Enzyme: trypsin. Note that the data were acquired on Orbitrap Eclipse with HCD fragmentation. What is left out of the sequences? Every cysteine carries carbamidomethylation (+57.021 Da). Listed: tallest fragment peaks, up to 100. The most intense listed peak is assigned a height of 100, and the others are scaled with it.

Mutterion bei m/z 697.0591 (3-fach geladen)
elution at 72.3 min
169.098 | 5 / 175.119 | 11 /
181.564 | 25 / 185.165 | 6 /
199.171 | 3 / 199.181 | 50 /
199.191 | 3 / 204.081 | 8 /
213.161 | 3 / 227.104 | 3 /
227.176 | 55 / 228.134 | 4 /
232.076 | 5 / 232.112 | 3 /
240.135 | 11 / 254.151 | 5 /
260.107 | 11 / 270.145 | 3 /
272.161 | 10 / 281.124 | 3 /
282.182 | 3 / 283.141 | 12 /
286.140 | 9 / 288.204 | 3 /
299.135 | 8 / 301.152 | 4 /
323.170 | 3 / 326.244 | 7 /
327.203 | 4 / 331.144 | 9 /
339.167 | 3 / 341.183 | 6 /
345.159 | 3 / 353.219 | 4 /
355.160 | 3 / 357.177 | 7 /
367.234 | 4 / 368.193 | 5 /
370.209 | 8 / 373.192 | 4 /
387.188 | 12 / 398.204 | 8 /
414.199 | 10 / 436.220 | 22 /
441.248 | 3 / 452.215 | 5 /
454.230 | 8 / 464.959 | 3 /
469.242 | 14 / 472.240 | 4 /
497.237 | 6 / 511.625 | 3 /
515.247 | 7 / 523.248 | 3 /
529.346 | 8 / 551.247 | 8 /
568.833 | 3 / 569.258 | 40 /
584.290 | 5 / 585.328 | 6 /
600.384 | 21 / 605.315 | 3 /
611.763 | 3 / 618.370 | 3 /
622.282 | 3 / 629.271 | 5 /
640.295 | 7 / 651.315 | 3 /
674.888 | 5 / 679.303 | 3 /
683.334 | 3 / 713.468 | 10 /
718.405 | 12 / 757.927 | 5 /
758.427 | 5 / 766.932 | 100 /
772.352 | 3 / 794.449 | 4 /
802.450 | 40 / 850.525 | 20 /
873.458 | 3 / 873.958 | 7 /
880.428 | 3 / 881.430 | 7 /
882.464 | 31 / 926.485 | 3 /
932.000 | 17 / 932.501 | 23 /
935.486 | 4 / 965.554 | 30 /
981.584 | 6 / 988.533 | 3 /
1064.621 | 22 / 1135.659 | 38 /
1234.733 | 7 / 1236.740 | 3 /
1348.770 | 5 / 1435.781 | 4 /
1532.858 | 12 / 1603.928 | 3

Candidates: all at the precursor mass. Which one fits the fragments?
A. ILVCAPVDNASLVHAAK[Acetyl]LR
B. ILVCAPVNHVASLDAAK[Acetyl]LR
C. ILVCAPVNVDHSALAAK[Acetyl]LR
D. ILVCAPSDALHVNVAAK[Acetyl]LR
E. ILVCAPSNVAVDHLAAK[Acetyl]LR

E, i.e. ILVCAPSNVAVDHLAAK[Acetyl]LR. b and y ions matched to peaks: 14 for A, 14 for B, 15 for C, 16 for D and 21 for E.

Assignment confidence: confident, 99%
Explained peaks: internal AP (169.10) | y1 (175.12) | internal LV-CO (185.17) | a2 (199.18) | internal CA-CO (204.08) | internal LV (213.16) | b2 (227.18) | internal CA (232.08) | internal VC-CO (232.11) | internal VC (260.11) | internal PSN-H2O (281.12) | internal SNV-H2O (283.14) | internal AVD (286.14) | y2 (288.20) | internal PSN (299.14) | internal SNV (301.15) | b3 (326.24) | internal VCA (331.14) | internal LVC (373.19) | internal PSNV (398.20) | internal PSNVA (469.24) | y4 (529.35) | y5 (600.38) | y12++ (674.89) | y6 (713.47) | y13++ (718.41) | y14-H2O++ (757.93) | y14-H2O++ 13C (758.43) | y14++ (766.93) | y15++ (802.45) | y7 (850.53) | y16-H2O++ (873.46) | y16-NH3++ (873.96) | y16++ (882.46) | y17++ (932.00) | y17++ 13C (932.50) | y8 (965.55) | y18++ (988.53) | y9 (1064.62) | y10 (1135.66) | y11 (1234.73) | y12 (1348.77) | y14 (1532.86)